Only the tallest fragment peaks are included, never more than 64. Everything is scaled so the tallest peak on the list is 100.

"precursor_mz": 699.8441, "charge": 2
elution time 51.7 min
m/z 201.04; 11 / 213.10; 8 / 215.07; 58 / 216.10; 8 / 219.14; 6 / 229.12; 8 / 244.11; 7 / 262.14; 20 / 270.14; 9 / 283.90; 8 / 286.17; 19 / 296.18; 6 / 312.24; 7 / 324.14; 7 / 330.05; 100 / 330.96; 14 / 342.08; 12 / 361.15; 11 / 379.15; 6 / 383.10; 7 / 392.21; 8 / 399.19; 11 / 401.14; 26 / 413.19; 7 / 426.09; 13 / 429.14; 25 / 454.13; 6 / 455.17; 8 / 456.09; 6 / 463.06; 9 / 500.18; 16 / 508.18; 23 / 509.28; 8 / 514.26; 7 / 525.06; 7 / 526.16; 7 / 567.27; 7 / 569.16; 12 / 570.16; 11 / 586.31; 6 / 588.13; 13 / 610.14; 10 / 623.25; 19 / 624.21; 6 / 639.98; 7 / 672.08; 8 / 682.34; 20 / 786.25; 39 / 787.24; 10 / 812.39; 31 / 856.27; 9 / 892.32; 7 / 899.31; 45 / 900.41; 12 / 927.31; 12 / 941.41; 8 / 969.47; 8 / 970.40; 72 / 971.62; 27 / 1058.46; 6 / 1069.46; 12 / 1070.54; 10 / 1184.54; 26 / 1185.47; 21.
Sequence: DVDVALYDFVDK
Probability: 0.99
Modifications: none
Theoretical neutral mass: 1397.6715 Da
Backbone bonds with an ion: 9 of 11
Protein: Stage IV sporulation protein FA (spoIVFA, P26936)
Observed mass: 1397.674 Da
Residues whose order the peaks leave open: D1-V2, D11-K12
Peak labels:
b3	330.05
y8	970.40
b2	215.07
y7	899.31
y6	786.25
y10	1184.54
a4	401.14
b4	429.14
y4	508.18
y10 iso1	1185.47
y2	262.14
y5	623.25
b5	500.18
y9	1069.46
y7 iso1	900.41
y3	361.15
y6 iso1	787.24
y9 iso1	1070.54
y4 iso1	509.28
y2-H2O	244.11
y5 iso1	624.21

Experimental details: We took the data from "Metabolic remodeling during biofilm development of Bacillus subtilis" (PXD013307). Sampled organism(s): Bacillus subtilis subsp. subtilis NCIB 3610 = ATCC 6051 = DSM 10. The sample: strain: NCIB 3610; material: pellicle biofilm cells; time: 32 h. Digestion protease: trypsin. The data were collected using HCD fragmentation. Fragment m/z values are accurate only to about 0.5.